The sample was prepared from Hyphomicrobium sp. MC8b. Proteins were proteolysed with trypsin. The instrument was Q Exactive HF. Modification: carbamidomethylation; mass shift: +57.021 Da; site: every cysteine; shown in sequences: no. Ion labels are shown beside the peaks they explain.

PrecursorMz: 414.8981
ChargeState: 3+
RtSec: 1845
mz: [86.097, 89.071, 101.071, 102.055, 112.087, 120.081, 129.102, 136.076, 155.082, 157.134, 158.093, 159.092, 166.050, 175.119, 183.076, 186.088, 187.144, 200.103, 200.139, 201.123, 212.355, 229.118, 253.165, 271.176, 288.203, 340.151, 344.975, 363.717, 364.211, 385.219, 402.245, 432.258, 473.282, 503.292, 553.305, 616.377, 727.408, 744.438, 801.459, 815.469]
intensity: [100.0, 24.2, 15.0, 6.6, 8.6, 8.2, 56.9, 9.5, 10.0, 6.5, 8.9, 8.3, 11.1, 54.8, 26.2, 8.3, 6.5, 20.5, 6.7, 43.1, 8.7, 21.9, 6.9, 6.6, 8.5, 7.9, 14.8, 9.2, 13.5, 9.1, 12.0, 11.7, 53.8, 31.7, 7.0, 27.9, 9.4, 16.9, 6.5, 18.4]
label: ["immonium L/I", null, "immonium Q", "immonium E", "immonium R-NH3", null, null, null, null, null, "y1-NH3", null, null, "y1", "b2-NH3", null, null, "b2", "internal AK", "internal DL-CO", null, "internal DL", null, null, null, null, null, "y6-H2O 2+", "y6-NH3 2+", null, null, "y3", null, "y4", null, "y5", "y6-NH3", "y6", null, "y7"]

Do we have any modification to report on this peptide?
No modifications to list.

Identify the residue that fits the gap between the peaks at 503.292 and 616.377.
Taking the difference yields 113.085, in agreement with leucine or isoleucine (L/I), residue mass 113.084.

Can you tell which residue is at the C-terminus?
Arginine, symbol R.

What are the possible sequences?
{"AQDLAQLAKER": "99%"}

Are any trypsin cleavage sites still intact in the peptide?
missed=1; after K9.